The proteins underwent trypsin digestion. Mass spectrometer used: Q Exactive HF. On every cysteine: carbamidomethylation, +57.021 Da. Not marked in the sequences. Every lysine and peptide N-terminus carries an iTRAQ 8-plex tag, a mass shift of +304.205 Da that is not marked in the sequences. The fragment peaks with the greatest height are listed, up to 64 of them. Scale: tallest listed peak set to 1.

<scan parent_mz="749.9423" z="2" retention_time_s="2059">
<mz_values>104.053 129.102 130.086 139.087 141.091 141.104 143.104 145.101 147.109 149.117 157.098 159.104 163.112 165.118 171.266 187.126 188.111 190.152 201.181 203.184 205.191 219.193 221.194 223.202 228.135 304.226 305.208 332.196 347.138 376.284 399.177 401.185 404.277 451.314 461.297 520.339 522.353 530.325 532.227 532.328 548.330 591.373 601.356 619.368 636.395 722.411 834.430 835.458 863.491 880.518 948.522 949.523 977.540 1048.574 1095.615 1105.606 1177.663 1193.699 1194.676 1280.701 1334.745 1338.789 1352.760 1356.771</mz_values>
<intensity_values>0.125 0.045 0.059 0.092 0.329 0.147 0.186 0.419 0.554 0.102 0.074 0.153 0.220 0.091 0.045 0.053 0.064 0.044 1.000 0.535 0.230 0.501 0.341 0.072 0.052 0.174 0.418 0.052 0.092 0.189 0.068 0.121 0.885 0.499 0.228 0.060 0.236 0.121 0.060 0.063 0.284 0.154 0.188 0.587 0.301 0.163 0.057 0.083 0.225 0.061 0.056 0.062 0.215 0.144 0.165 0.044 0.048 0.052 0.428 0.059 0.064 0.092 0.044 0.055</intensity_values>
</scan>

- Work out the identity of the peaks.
  451.314 -> y1+ +K | 522.353 -> y2+ +A | 636.395 -> y3+ +N | 880.518 -> y5+ +MI | 1095.615 -> y8+ +GSA | 404.277 -> b1+ +V | 461.297 -> b2+ +G | 548.330 -> b3+ +S | 619.368 -> b4+ +A | 863.491 -> b6+ +MI | 977.540 -> b7+ +N | 1048.574 -> b8+ +A | 530.325 -> b3-H2O+ | 601.356 -> b4-H2O+ | 376.284 -> a1+ | 520.339 -> a3+ | 591.373 -> a4+ | 347.138 -> int. GSAM | 104.053 -> imm M

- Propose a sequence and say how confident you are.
  VGSAMINAK (0.99)

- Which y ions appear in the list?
  y1, y2, y3, y5 and y8.

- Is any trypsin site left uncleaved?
  There are none.

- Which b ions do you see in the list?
  b1, b2, b3, b4, b6, b7 and b8.

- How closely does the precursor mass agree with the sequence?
  Calculated m/z: 749.9472; error: -6.5 ppm.